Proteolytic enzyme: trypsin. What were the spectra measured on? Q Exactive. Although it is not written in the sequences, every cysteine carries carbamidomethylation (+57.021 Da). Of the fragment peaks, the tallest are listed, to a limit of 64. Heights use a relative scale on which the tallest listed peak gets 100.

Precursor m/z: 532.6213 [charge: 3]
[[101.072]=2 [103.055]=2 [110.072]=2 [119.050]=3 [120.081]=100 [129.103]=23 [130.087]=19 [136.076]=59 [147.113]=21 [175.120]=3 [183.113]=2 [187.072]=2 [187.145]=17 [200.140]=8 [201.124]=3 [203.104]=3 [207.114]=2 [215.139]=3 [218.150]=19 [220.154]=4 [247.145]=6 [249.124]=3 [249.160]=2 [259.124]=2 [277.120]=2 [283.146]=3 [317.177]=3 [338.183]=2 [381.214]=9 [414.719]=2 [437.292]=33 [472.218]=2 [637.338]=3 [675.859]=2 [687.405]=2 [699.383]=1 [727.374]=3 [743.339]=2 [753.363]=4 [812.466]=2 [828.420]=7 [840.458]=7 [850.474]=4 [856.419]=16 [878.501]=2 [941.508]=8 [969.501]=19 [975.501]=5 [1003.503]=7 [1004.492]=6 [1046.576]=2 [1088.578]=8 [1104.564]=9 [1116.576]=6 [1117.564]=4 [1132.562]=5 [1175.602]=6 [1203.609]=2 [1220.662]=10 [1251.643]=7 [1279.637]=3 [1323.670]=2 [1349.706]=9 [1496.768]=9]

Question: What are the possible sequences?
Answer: VFEGERPSSLLYAK
Confidence: 99%

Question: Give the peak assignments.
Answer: imm F 120.08, y1-H2O 129.10, y1-NH3 130.09, imm Y 136.08, y1 147.11, internal EG 187.07, y2-H2O 200.14, y2-NH3 201.12, y2 218.15, b2 247.15, internal FE-CO 249.12, internal FE 277.12, y3 381.21, internal EGER 472.22, y8 878.50, y11 1220.66, y12 1349.71, y13 1496.77

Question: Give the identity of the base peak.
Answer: m/z 120.081: imm F, the immonium ion of phenylalanine.

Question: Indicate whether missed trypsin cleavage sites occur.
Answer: No, none.